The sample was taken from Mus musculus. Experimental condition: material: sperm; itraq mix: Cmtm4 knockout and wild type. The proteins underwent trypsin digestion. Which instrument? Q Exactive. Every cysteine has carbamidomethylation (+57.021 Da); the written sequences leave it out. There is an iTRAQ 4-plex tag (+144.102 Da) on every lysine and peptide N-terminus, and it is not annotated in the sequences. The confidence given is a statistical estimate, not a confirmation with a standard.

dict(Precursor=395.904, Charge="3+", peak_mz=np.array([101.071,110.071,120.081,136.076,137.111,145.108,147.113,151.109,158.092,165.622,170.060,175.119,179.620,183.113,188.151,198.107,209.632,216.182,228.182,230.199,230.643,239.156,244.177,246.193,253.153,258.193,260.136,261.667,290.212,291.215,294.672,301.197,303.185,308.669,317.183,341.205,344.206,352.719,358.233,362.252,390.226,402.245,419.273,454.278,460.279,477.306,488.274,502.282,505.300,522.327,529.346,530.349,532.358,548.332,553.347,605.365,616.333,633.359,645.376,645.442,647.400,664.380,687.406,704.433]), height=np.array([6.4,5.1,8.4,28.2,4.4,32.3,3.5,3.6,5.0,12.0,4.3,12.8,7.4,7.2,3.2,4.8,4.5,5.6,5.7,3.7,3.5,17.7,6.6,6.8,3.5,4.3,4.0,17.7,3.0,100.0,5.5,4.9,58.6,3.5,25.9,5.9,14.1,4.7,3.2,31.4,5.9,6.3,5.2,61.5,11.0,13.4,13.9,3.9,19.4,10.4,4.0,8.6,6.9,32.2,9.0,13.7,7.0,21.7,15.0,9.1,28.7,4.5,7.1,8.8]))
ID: RGFQVYK
Certainty: 0.99
Mods: only the fixed ones
Theoretical neutral mass: 1184.6910 Da
Bond coverage: 6 of 6
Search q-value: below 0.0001
Protein match: Cytochrome c1, heme protein, mitochondrial (Cyc1, Q9D0M3)
Residues: 112-118
Neutral mass: 1184.690 Da
Order not fixed by the main ion series: none
Ions assigned: 101.07 [immonium Q] | 120.08 [immonium F] | 136.08 [immonium Y] | 145.11 [cleaved tag] | 151.11 [b1++] | 179.62 [b2++] | 253.15 [b3++] | 291.22 [y1] | 308.67 [b4-NH3++] | 317.18 [b4++] | 341.21 [y4++] | 358.23 [b2] | 390.23 [prec-NH3+++] | 454.28 [y2] | 477.31 [a3] | 488.27 [b3-NH3] | 505.30 [b3] | 553.35 [y3] | 605.37 [a4] | 616.33 [b4-NH3] | 633.36 [b4] | 664.38 [y4-NH3]